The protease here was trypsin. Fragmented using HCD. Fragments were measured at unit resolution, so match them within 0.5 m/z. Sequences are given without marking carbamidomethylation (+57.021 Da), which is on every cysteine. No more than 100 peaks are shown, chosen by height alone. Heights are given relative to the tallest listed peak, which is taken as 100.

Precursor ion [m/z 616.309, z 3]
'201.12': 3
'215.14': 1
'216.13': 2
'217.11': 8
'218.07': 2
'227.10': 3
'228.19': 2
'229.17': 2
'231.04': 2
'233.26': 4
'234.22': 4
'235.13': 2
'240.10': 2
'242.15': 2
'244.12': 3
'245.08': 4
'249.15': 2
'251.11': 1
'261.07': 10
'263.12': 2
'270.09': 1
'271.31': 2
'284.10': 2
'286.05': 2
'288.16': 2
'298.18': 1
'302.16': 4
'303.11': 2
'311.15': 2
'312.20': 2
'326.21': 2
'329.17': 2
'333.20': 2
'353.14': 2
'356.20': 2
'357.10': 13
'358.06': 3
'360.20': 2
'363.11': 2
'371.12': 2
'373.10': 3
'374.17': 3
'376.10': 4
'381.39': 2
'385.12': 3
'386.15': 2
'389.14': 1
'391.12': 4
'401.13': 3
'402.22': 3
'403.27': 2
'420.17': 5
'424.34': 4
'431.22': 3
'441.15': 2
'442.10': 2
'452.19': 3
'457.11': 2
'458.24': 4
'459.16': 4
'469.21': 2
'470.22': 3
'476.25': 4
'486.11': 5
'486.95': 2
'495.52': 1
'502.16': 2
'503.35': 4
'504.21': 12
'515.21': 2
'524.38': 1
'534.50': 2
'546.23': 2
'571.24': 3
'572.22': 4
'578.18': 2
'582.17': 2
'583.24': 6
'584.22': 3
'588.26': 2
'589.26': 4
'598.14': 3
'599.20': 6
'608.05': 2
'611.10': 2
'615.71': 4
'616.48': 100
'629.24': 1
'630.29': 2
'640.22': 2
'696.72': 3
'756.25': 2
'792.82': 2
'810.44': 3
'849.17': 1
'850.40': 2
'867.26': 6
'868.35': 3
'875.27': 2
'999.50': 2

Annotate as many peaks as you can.
333.20: y3 | 420.17: y4 | 583.24: y5 | 810.44: y7 | 867.26: y8 | 245.08: b2 | 302.16: b3 | 401.13: b4 | 629.24: b6 | 216.13: y2-H2O | 227.10: b2-H2O | 284.10: b3-H2O | 217.11: a2 | 584.22: y5 M+1 | 868.35: y8 M+1

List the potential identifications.
MIGVIDYGMGNLYSVSK [confident, 99%]

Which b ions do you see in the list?
b2, b3, b4 and b6.

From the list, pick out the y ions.
y3, y4, y5, y7 and y8.

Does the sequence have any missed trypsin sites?
It has none.